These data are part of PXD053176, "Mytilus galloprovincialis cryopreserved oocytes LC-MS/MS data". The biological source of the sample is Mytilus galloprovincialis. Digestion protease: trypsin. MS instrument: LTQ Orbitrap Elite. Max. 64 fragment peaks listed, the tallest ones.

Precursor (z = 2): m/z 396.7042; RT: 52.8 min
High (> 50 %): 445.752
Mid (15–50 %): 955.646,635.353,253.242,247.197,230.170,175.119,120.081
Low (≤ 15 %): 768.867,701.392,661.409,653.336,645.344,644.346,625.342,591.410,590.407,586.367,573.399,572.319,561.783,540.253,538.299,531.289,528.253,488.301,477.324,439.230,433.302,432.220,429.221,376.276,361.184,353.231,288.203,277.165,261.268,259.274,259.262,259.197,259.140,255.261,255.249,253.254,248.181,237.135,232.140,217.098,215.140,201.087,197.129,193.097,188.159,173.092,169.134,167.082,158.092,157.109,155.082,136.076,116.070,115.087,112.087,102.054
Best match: FNVAEGR (0.90)
Modified residues: none
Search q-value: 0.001
From protein: FERM domain-containing protein 8 (MGAL_10B063663, A0A8B6E5T3)
Protein positions: 165-171
Species: Mytilus galloprovincialis
Matched peaks: 175.119 = y(1), 120.081 = imm F, 158.092 = y(1)-NH3, 432.220 = b(4), 645.344 = y(6), 232.140 = y(2), 112.087 = imm R-NH3, 102.054 = imm E, 531.289 = y(5), 157.109 = y(1)-H2O, 361.184 = b(3)